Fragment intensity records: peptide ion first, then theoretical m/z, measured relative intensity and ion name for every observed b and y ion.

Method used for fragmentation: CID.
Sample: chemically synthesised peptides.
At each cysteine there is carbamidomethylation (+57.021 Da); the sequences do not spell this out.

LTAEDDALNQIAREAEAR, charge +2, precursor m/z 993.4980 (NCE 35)
286.176 1 [b3],
375.199 10 [y3],
415.219 5 [b4],
446.236 76 [y4],
522.283 12 [y9^2+],
530.246 3 [b5],
575.278 38 [y5],
579.305 14 [y10^2+],
635.847 18 [y11^2+],
645.273 12 [b6],
671.365 999 [y12^2+],
706.362 10 [b13^2+],
716.310 23 [b7],
728.879 665 [y13^2+],
731.379 21 [y6],
786.392 231 [y14^2+],
802.417 20 [y7],
806.402 14 [b15^2+],
829.394 14 [b8],
850.914 20 [y15^2+],
886.432 85 [y16^2+],
906.442 13 [b17^2+],
915.501 18 [y8],
936.956 25 [y17^2+],
943.437 12 [b9],
1043.559 19 [y9],
1071.495 11 [b10],
1157.602 5 [y10],
1184.579 12 [b11],
1255.616 19 [b12],
1270.686 4 [y11],
1341.723 5 [y12],
1411.718 21 [b13],
1456.750 5 [y13],
1540.760 57 [b14],
1571.777 6 [y14],
1611.797 13 [b15],
1740.840 152 [b16],
1811.877 29 [b17]

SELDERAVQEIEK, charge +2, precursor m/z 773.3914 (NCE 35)
217.082 6 [b2],
276.155 146 [y2],
330.166 36 [b3],
365.672 14 [b6^2+],
373.208 21 [y6^2+],
389.239 205 [y3],
401.190 17 [b7^2+],
445.193 51 [b4],
450.725 17 [b8^2+],
486.777 135 [y8^2+],
514.754 119 [b9^2+],
518.282 114 [y4],
551.299 999 [y9^2+],
574.235 24 [b5],
579.275 137 [b10^2+],
608.812 54 [y10^2+],
635.817 64 [b11^2+],
646.341 175 [y5],
665.354 648 [y11^2+],
700.339 65 [b12^2+],
730.337 226 [b6],
745.409 231 [y6],
801.374 105 [b7],
816.446 124 [y7],
900.442 461 [b8],
972.547 92 [y8],
1028.501 378 [b9],
1101.590 148 [y9],
1157.543 702 [b10],
1216.617 76 [y10],
1270.627 595 [b11],
1329.701 40 [y11],
1399.670 504 [b12]

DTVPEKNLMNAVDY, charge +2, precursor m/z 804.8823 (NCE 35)
297.108 101 [y2],
316.150 87 [b3],
392.695 2 [b7^2+],
396.177 46 [y3],
413.203 10 [b4],
467.214 45 [y4],
514.758 7 [b9^2+],
534.263 9 [y9^2+],
542.246 43 [b5],
571.779 82 [b10^2+],
581.257 75 [y5],
598.784 184 [y10^2+],
607.298 837 [b11^2+],
647.311 999 [y11^2+],
656.832 606 [b12^2+],
670.341 25 [b6],
696.845 144 [y12^2+],
712.297 96 [y6],
714.345 462 [b13^2+],
747.369 15 [y13^2+],
784.384 28 [b7],
825.381 15 [y7],
897.468 96 [b8],
939.424 17 [y8],
1028.508 206 [b9],
1067.519 17 [y9],
1142.551 112 [b10],
1196.562 29 [y10],
1213.588 179 [b11],
1293.614 191 [y11],
1312.657 151 [b12],
1392.683 2 [y12],
1427.683 6 [b13]

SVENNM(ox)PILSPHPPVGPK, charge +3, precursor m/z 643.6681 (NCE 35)
187.108 33 [b2],
244.166 13 [y2],
249.158 1 [y5^2+],
297.684 16 [y6^2+],
301.187 5 [y3],
316.150 51 [b3],
366.214 143 [y7^2+],
400.255 7 [y4],
414.740 38 [y8^2+],
430.193 20 [b4],
458.256 498 [y9^2+],
497.308 18 [y5],
514.798 81 [y10^2+],
544.236 58 [b5],
594.361 82 [y6],
619.866 701 [y12^2+],
668.322 9 [b12^2+],
691.272 49 [b6],
693.384 225 [y13^2+],
731.420 7 [y7],
750.406 221 [y14^2+],
765.375 8 [b14^2+],
788.324 1 [b7],
807.427 542 [y15^2+],
814.909 6 [b15^2+],
828.473 29 [y8],
843.419 22 [b16^2+],
871.948 999 [y16^2+],
901.408 19 [b8],
915.505 21 [y9],
921.483 21 [y17^2+],
1014.492 44 [b9],
1028.589 10 [y10],
1101.525 7 [b10],
1141.673 3 [y11],
1198.577 1 [b11],
1238.726 12 [y12],
1335.636 1 [b12]

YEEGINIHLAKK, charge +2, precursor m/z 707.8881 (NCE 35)
275.208 86 [y2],
293.113 302 [b2],
346.245 178 [y3],
355.240 33 [y6^2+],
412.261 47 [y7^2+],
422.156 145 [b3],
459.329 239 [y4],
478.727 9 [b8^2+],
479.177 182 [b4],
497.314 214 [y9^2+],
535.269 145 [b9^2+],
561.835 999 [y10^2+],
570.788 30 [b10^2+],
592.261 89 [b5],
596.388 410 [y5],
626.356 263 [y11^2+],
634.835 218 [b11^2+],
819.388 129 [b7],
823.515 791 [y7],
936.599 100 [y8],
956.447 262 [b8],
993.620 419 [y9],
1069.531 390 [b9],
1122.663 351 [y10],
1140.568 411 [b10],
1251.706 64 [y11],
1268.663 271 [b11]

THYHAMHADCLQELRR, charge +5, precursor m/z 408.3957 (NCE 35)
120.061 10 [b2^2+],
166.114 20 [y2^2+],
175.119 143 [y1],
180.417 2 [b4^3+],
201.592 5 [b3^2+],
204.096 14 [b5^3+],
222.656 949 [y3^2+],
234.473 138 [y5^3+],
239.114 137 [b2],
270.122 228 [b4^2+],
272.168 22 [y6^3+],
287.177 80 [y4^2+],
293.462 92 [b7^3+],
305.640 26 [b5^2+],
317.141 44 [b8^3+],
325.512 48 [y7^3+],
331.220 24 [y2],
351.206 454 [y5^2+],
355.484 915 [b9^3+],
363.854 33 [y8^3+],
371.160 22 [b6^2+],
387.533 318 [y9^3+],
402.177 139 [b3],
433.219 219 [y10^3+],
439.690 341 [b7^2+],
444.304 21 [y3],
446.522 124 [b11^3+],
475.208 52 [b8^2+],
476.899 76 [y11^3+],
487.764 999 [y7^2+],
489.208 256 [b12^3+],
500.578 238 [y12^3+],
532.722 201 [b9^2+],
539.236 46 [b4],
545.277 401 [y8^2+],
546.265 147 [y13^3+],
573.347 23 [y4],
580.796 209 [y9^2+],
600.619 9 [y14^3+],
610.273 20 [b5],
612.737 295 [b10^2+],
621.951 3 [b15^3+],
646.305 10 [y15^3+],
649.325 101 [y10^2+],
669.279 190 [b11^2+],
701.405 5 [y5],
733.309 131 [b12^2+],
741.314 60 [b6],
750.364 14 [y12^2+],
814.489 2 [y6],
818.893 2 [y13^2+],
854.372 2 [b14^2+],
878.373 4 [b7],
932.422 1 [b15^2+],
949.410 2 [b8],
968.955 1 [y15^2+],
1064.437 5 [b9]

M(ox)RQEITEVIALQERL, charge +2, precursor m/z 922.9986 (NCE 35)
288.203 52 [y2],
304.144 12 [b2],
417.246 29 [y3],
432.202 15 [b3],
471.293 8 [y8^2+],
502.247 41 [b8^2+],
545.304 74 [y4],
561.245 92 [b4],
586.338 16 [y10^2+],
594.308 34 [b10^2+],
658.388 61 [y5],
674.329 56 [b5],
707.401 35 [y12^2+],
714.879 32 [b12^2+],
729.425 111 [y6],
771.430 63 [y13^2+],
775.377 98 [b6],
779.401 30 [b13^2+],
842.509 139 [y7],
849.481 148 [y14^2+],
857.451 337 [b14^2+],
904.419 999 [b7],
941.578 198 [y8],
1003.488 34 [b8],
1070.620 66 [y9],
1116.572 62 [b9],
1171.668 111 [y10],
1187.609 36 [b10],
1284.752 230 [y11],
1300.693 40 [b11],
1413.795 46 [y12],
1428.752 23 [b12],
1541.853 125 [y13],
1557.794 71 [b13]